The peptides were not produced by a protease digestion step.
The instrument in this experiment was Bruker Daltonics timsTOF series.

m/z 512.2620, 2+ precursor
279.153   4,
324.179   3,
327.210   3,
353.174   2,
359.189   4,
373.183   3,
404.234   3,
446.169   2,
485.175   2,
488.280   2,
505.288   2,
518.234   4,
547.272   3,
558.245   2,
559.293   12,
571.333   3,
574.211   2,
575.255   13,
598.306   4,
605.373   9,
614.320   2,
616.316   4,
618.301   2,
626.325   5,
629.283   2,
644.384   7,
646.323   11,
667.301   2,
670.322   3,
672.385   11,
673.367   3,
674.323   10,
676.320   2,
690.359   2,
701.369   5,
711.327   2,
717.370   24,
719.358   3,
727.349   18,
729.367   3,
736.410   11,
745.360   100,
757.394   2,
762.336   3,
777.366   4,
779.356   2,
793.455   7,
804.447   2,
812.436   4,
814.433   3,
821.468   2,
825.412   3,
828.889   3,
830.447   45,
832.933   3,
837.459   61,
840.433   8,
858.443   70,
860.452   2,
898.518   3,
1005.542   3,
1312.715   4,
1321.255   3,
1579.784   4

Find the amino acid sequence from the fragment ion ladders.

The precursor sits at m/z 512.2620 with charge 2+, so the neutral mass is 1022.509 Da.

Starting from water plus a proton (19.018), the y series reads from the C-terminus:
y? 605.373: +586.355 = an unresolved gap
y? 736.410: +131.037 = M
y? 837.459: +101.049 = T
From: last y ion; to: whole peptide (MH+); difference: 186.06 = tentatively A + D, or E + G, order unknown

The b ions, taken from the N-terminus, build up from a proton (1.007):
b? 575.255: +574.248 = an unresolved gap
b? 674.323: +99.068 = V
b? 745.360: +71.037 = A
b? 858.443: +113.083 = L/I
From the final b ion to the full peptide (MH+, water subtracted): 147.06 = F

Between the cleavages of b 575.255 and y 605.373, by the precursor mass: 156.10 = R

Putting the steps together: (186.06 Da)TMRVALF. This is not a full sequence. Any L could be I.

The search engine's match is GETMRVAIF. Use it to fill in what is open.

Gap 186.06 -> GE (186.064)
Total: 1022.522 Da calculated, 1022.509 Da from the precursor.

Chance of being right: 99%
Fragment ions: 605.373 y5 | 736.410 y6 | 837.459 y7 | 575.255 b5 | 674.323 b6 | 745.360 b7 | 373.183 b7++ | 858.443 b8 | 727.349 b7-H2O | 840.433 b8-H2O | 646.323 a6 | 717.370 a7 | 830.447 a8 | 327.210 internal RVA | 518.234 internal ETMR